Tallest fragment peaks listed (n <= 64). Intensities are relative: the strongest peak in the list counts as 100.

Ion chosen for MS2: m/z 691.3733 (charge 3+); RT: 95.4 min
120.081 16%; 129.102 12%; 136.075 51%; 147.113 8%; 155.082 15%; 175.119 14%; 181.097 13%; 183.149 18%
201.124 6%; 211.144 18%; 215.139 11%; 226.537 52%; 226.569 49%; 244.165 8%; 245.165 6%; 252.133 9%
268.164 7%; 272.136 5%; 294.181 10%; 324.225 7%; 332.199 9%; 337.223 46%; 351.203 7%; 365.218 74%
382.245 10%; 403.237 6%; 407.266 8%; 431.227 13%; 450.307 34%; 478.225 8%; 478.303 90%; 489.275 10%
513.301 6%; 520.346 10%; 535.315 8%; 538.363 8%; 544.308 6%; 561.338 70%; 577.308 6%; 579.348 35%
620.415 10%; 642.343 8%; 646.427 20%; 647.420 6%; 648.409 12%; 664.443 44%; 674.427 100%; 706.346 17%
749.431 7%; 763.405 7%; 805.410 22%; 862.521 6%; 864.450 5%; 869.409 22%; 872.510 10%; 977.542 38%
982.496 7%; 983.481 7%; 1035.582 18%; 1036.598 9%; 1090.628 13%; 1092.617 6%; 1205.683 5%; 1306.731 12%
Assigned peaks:
mz,ion
147.113,y1 +K
244.165,y2 +P
577.308,y5 +VM(ox)S
706.346,y6 +E
869.409,y7 +Y
982.496,y8 +L
215.139,b2 +IT
749.431,b7
862.521,b8 +L
977.542,b9 +D
489.275,b9^2
1090.628,b10 +I
129.102,y1-18
513.301,y5-64
642.343,y6-64
805.410,y7-64
136.075,imm. Y
Candidates, best first:
- ITLVHNALDILYEVM(ox)SPK (firm)
Modifications: oxidation on M15
Molecular formula: C94H154N22O28S
Share of listed intensity explained: 21%
Cleavages seen: 10 of 17
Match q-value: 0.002
Protein: MarR family transcriptional regulator (CBS1_02130, A0ABX5QQG9)
Protein's organism: Fervidobacterium changbaicum
Measured neutral mass: 2071.098 Da

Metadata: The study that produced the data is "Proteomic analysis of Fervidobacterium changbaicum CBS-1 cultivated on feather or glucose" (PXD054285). Material from Fervidobacterium changbaicum was analysed. Sample conditions: strain: CBS-1; genome: CP026721. Proteins were digested with trypsin. MS/MS acquired on Orbitrap Exploris 480.